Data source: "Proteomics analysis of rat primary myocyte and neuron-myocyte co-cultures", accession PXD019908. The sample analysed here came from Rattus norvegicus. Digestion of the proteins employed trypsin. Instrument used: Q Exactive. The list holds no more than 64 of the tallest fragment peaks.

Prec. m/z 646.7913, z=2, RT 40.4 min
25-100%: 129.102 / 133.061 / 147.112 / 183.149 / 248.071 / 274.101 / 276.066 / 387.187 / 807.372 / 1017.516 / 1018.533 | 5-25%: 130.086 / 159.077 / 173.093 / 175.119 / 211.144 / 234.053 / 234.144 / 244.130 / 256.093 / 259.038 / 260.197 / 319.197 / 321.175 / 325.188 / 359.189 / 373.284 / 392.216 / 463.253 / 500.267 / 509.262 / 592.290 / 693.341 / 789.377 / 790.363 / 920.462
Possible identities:
1. DC[Carbamidomethyl]PLNTEAASSK (prob. 99%)
PTMs: carbamidomethylation on C2
Monoisotopic mass: 1291.5714 Da
Precursor error: -2.6 ppm
Share of listed intensity explained: 62%
Protein: AP-1 complex subunit beta-1 (Ap1b1, P52303)
Taxon: Rattus norvegicus
Residues whose order the peaks leave open: D1-C2
Peak assignments: [(147.112, "y1"), (234.144, "y2"), (321.175, "y3"), (392.216, "y4"), (463.253, "y5"), (592.290, "y6"), (693.341, "y7"), (807.372, "y8"), (920.462, "y9"), (1017.516, "y10"), (509.262, "y10(2+)"), (276.066, "b2"), (129.102, "y1-18"), (130.086, "y1-17"), (789.377, "y8-18"), (790.363, "y8-17"), (500.267, "y10-18(2+)"), (248.071, "a2"), (159.077, "internal-AS"), (183.149, "internal-PL-28"), (211.144, "internal-PL"), (325.188, "internal-PLN")]